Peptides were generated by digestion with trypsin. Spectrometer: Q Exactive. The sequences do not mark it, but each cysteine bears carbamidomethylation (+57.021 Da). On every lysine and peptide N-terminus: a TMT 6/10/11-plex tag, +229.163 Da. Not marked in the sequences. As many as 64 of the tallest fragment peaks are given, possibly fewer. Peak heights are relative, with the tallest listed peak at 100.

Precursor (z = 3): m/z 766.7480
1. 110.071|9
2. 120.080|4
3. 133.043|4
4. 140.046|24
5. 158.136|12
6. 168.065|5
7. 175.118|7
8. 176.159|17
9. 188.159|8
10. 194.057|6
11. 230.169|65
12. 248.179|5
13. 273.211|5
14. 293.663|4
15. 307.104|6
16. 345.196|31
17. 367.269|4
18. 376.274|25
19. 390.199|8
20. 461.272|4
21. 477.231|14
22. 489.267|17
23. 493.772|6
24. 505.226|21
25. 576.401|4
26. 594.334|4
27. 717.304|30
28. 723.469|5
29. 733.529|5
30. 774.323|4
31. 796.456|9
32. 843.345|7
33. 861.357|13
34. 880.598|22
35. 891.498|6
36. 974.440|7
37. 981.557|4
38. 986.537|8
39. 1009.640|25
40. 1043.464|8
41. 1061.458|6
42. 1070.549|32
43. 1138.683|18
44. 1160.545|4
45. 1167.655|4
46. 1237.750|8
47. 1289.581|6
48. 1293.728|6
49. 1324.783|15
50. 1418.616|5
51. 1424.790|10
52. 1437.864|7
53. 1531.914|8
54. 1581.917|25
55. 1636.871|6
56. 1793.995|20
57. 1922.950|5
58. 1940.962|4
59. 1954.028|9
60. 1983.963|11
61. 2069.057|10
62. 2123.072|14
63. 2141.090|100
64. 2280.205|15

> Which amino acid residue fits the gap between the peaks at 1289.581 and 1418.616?
The distance between the peaks is 129.035, which fits the residue mass of glutamate (E), 129.043.

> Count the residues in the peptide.
Its length is 14 residues.

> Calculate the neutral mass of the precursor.
Neutral mass: 2297.222 Da; formula: (m/z − 1.00728) × 3.

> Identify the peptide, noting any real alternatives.
1) DCPDGSLSVEEFKK 0.99

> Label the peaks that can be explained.
376.274 [y(1)]; 733.529 [y(2)]; 367.269 [y(2) 2+]; 880.598 [y(3)]; 1009.640 [y(4)]; 1138.683 [y(5)]; 1237.750 [y(6)]; 1324.783 [y(7)]; 1437.864 [y(8)]; 1581.917 [y(10)]; 1793.995 [y(12)]; 1954.028 [y(13)]; 345.196 [b(1)]; 505.226 [b(2)]; 717.304 [b(4)]; 774.323 [b(5)]; 861.357 [b(6)]; 974.440 [b(7)]; 1160.545 [b(9)]; 1289.581 [b(10)]; 1418.616 [b(11)]; 1922.950 [b(13)]; 843.345 [b(6)-H2O]; 1043.464 [b(8)-H2O]; 477.231 [a(2)]; 120.080 [immonium F]; 133.043 [immonium C(cam)]; 230.169 [tag ion]

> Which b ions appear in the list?
b1, b2, b4, b5, b6, b7, b9, b10, b11 and b13.

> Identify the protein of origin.
EF-hand domain-containing protein (NEMVEDRAFT_v1g199225, A7RMB6), residues 37 to 50.

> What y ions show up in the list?
y1, y2, y3, y4, y5, y6, y7, y8, y10, y12 and y13.

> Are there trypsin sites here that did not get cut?
No cut occurred after K13, so the count is 1.